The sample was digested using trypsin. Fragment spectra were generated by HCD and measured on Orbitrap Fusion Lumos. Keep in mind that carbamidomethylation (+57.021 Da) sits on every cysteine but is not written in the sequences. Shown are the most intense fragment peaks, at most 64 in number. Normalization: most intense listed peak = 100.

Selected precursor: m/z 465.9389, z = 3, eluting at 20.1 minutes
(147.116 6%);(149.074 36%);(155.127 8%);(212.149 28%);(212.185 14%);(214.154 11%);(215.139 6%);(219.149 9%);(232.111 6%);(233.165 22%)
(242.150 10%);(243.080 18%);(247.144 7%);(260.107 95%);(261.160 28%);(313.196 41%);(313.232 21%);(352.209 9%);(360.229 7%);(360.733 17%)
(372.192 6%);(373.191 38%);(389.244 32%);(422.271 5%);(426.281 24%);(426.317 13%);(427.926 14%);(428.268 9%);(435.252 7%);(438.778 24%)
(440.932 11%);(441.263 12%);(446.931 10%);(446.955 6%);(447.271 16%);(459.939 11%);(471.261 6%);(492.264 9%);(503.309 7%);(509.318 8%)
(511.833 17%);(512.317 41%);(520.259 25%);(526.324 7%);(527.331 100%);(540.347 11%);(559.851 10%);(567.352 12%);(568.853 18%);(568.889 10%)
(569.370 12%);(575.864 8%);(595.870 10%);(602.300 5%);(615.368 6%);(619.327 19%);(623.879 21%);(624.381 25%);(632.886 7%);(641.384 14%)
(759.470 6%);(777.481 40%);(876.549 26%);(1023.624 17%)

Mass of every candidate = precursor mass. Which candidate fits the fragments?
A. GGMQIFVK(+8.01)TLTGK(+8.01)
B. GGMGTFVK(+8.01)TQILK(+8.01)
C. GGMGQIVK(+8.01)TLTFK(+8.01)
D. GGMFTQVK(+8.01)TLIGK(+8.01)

GGMQIFVK(+8.01)TLTGK(+8.01), option A. Matching b and y ions: 8 for A, 3 for B, 3 for C and 4 for D.

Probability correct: 99%
Matched peaks: y1 155.127, y2 212.149, y3 313.196, y4 426.281, y5 527.331, y9^2 511.833, y10^2 575.864, y11^2 641.384, y11^3 427.926, y12^3 446.931, y5-18 509.318, y10-17^2 567.352, p-18^3 459.939, IFV internal 360.229, MQI internal 373.191, MQIF internal 520.259